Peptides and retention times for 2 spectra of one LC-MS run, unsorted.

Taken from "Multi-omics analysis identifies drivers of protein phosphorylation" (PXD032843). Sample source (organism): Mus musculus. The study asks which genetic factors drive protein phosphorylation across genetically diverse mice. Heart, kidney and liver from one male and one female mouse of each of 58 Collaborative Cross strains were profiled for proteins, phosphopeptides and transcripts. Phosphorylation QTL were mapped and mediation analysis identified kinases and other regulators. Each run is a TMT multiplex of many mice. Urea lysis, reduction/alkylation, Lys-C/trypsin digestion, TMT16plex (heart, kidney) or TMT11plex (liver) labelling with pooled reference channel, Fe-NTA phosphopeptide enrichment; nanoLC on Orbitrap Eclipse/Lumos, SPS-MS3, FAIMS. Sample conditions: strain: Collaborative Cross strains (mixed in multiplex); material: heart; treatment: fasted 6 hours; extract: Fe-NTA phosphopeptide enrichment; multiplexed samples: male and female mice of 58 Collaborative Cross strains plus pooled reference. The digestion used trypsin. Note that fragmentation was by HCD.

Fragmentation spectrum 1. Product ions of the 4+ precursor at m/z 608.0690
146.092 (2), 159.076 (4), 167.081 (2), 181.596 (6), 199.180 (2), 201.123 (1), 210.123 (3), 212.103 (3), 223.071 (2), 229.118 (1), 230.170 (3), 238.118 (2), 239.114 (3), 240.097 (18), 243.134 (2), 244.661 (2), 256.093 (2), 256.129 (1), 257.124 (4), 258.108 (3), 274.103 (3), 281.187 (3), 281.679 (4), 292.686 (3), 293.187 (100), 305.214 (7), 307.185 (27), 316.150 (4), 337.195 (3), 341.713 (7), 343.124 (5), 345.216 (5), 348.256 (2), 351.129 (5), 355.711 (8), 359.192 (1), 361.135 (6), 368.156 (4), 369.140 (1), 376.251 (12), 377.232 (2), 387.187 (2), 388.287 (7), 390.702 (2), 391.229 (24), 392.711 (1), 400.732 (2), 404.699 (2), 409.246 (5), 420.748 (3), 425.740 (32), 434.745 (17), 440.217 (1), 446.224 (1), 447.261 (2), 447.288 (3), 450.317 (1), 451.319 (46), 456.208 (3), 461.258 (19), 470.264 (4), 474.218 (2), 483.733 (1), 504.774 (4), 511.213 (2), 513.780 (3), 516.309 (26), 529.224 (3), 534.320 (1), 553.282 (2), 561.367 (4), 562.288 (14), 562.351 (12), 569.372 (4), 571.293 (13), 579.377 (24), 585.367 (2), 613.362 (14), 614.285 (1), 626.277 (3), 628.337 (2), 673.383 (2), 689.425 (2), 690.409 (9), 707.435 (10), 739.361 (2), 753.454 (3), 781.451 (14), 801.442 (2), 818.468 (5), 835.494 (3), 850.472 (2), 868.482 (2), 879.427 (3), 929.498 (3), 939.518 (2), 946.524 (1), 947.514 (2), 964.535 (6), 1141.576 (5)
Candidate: [+304.2071]-AAS[+79.9663]PPASASDLIEQQQK[+304.2071], probability 99%
Ions assigned:
- y1, 451.32
- y2, 579.38
- y3, 707.44
- y4, 835.49
- y5, 964.54
- b1, 376.25
- b2, 447.29
- b3, 614.29
- b6, 879.43
- y2-H2O, 561.37
- y2-NH3, 562.35
- y2-NH3^2, 281.68
- y3-H2O, 689.43
- y3-NH3, 690.41
- y4-NH3, 818.47
- y5-H2O, 946.52
- y5-NH3, 947.51
- b3-H3PO4, 516.31
- b4-H3PO4, 613.36
- b6-H3PO4, 781.45
- b7-H3PO4, 868.48
- b8-H3PO4, 939.52
- b10-H3PO4, 1141.58
- a1, 348.26
- int PAS-H2O, 238.12
- int ASD-H2O, 256.09
- int PAS, 256.13
- int ASD, 274.10
- int SDL, 316.15
- int SASD, 361.14
- int ASDL, 387.19
- int PASASD, 529.22
- whole tag, 305.21
tR = 68.3 min

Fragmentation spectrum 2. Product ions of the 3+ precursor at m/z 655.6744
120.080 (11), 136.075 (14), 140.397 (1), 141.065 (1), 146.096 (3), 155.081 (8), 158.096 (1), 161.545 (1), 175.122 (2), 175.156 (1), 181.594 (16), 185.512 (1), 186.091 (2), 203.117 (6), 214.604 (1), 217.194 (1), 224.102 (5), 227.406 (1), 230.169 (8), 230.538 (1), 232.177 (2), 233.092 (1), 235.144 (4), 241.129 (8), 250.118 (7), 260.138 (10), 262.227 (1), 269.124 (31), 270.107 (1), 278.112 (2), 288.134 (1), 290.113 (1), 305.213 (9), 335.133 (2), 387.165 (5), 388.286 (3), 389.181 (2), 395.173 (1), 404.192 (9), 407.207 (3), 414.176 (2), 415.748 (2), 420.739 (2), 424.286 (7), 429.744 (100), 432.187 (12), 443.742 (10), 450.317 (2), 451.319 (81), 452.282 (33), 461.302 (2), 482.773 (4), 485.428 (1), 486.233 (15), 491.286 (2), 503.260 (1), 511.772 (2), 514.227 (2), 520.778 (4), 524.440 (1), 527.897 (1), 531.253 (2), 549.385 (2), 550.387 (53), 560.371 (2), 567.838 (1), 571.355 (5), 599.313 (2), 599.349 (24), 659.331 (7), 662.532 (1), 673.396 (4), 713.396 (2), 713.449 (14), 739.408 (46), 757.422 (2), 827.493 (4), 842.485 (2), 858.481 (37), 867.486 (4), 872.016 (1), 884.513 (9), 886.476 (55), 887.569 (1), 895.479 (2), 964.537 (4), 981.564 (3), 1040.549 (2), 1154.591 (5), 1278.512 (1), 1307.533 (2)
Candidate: [+304.2071]-FFGT[+79.9663]FPGNYVK[+304.2071], probability 99%
Ions assigned:
- y1, 451.32
- y2, 550.39
- y3, 713.45
- y4, 827.49
- y5, 884.51
- y6, 981.56
- y6^2, 491.29
- b1, 452.28
- b2, 599.35
- y5-NH3, 867.49
- y6-NH3, 964.54
- y6-NH3^2, 482.77
- b4-H3PO4, 739.41
- b5-H3PO4, 886.48
- b7-H3PO4, 1040.55
- b8-H3PO4, 1154.59
- a1, 424.29
- a2, 571.36
- int PG, 155.08
- int NY-CO, 250.12
- int PGN, 269.12
- int NY, 278.11
- int GNY, 335.13
- int PGNY, 432.19
- int PGNYV, 531.25
- imm(F), 120.08
- imm(Y), 136.08
- whole tag, 305.21
tR = 105.5 min